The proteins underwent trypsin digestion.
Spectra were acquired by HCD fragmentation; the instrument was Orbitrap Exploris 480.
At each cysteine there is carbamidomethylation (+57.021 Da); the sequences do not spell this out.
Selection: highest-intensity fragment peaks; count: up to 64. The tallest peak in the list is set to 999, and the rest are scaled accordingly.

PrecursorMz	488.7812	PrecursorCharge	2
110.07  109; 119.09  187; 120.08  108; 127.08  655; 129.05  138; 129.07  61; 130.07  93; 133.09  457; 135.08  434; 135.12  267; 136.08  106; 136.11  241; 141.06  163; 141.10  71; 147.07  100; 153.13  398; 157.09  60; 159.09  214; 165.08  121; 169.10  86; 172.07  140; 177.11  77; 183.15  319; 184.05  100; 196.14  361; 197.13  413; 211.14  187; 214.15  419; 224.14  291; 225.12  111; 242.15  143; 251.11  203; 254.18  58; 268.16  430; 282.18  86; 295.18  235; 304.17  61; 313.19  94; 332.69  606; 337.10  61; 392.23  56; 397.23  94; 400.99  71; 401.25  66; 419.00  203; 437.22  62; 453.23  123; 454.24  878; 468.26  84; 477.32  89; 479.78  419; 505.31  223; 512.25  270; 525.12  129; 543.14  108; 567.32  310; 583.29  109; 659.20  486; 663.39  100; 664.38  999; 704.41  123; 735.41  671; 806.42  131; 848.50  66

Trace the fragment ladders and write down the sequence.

The 2+ precursor ion, m/z 488.7812, has neutral mass 975.548 Da.

y ladder (C-terminus first), start = water + proton (19.018):
y1 153.13: +134.11 = K(+6.02)
y2 268.16: +115.03 = D
y3 454.24: +186.08 = W
y4 567.32: +113.08 = L/I
y5 664.38: +97.06 = P
y6 735.41: +71.03 = A
y7 848.50: +113.09 = L/I
Difference between MH+ and the last y ion: 128.06 = Q

Series: b; read from: N-terminus; start: a proton (1.007):
b2 242.15: +241.14 = tentatively L/I + Q, order unknown
b3 313.19: +71.04 = A

Sequence matched: QLAPIWDK(+6.02) (theoretical mass 975.548 Da). The mass differences alone cannot distinguish L from I.

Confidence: 99%
Fragment annotation: 135.12 = y(1)-H2O, 136.11 = y(1)-NH3, 141.10 = int. AP-CO, 153.13 = y(1), 159.09 = immonium W, 169.10 = int. AP, 183.15 = int. PI-CO, 211.14 = int. PI, 214.15 = a(2), 224.14 = b(2)-H2O, 225.12 = b(2)-NH3, 242.15 = b(2), 268.16 = y(2), 282.18 = int. LAP, 295.18 = b(3)-H2O, 313.19 = b(3), 332.69 = y(5)²⁺, 392.23 = b(4)-H2O, 397.23 = int. PIW, 437.22 = y(3)-NH3, 454.24 = y(3), 468.26 = int. APIW, 479.78 = precursor-H2O²⁺, 505.31 = b(5)-H2O, 512.25 = int. PIWD, 567.32 = y(4), 664.38 = y(5), 735.41 = y(6), 806.42 = b(7)-H2O, 848.50 = y(7)